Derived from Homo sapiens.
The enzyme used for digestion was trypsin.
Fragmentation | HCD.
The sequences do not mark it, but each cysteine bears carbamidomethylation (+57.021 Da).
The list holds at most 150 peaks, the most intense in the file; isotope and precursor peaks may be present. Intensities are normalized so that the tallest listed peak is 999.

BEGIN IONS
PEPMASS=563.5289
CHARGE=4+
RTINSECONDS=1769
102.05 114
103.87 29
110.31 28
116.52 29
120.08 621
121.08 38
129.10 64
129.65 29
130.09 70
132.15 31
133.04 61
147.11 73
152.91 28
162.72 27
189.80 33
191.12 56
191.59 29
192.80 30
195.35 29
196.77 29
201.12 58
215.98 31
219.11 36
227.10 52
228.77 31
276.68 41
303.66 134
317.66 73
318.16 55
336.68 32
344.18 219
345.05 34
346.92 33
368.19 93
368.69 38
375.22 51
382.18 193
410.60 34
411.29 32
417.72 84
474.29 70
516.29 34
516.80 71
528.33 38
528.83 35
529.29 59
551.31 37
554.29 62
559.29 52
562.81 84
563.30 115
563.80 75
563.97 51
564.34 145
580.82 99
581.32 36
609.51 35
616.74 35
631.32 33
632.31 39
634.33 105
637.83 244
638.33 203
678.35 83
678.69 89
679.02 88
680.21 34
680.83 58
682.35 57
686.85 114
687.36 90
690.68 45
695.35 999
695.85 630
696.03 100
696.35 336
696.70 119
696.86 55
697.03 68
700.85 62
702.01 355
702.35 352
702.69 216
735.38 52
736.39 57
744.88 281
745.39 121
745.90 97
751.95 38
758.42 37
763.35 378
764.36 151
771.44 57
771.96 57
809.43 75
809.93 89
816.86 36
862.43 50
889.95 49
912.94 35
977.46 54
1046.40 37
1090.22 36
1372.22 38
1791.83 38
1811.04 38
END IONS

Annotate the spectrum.
147.11 -> y1 +K; 516.29 -> y8++; 580.82 -> y9++ +E; 637.83 -> y10++ +N; 695.35 -> y11++ +D; 744.88 -> y12++ +V; 702.01 -> y17+++; 219.11 -> b2 +FA; 375.22 -> b3 +R; 474.29 -> b4 +V; 317.66 -> b5++ +C; 763.35 -> b6 +E; 382.18 -> b6++; 862.43 -> b7 +V; 977.46 -> b8 +D; 129.10 -> y1-H2O; 130.09 -> y1-NH3; 686.85 -> y11-NH3++; 191.12 -> a2; 102.05 -> imm(E); 120.08 -> imm(F); 133.04 -> imm(C(cam)); 121.08 -> imm(F) 13C; 318.16 -> b5++ 13C; 638.33 -> y10++ 13C; 687.36 -> y11-NH3++ 13C; 695.85 -> y11++ 13C; 696.35 -> y11++ 13C2; 702.35 -> y17+++ 13C; 702.69 -> y17+++ 13C2; 764.36 -> b6 13C

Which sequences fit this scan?
FARVCEVDNELRICARDK
Certainty: 99%

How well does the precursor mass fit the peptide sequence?
Expected m/z 563.5322; deviation -5.9 ppm.

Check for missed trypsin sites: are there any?
Missed sites: 3, after R3, R12 and R16.

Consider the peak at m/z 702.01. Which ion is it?
m/z 702.01 is y17+++: the last 17 residues (ARVCEVDNELRICARDK), charge 3+.

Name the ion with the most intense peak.
The ion y11++ accounts for m/z 695.35: the last 11 residues (DNELRICARDK), charge 2+.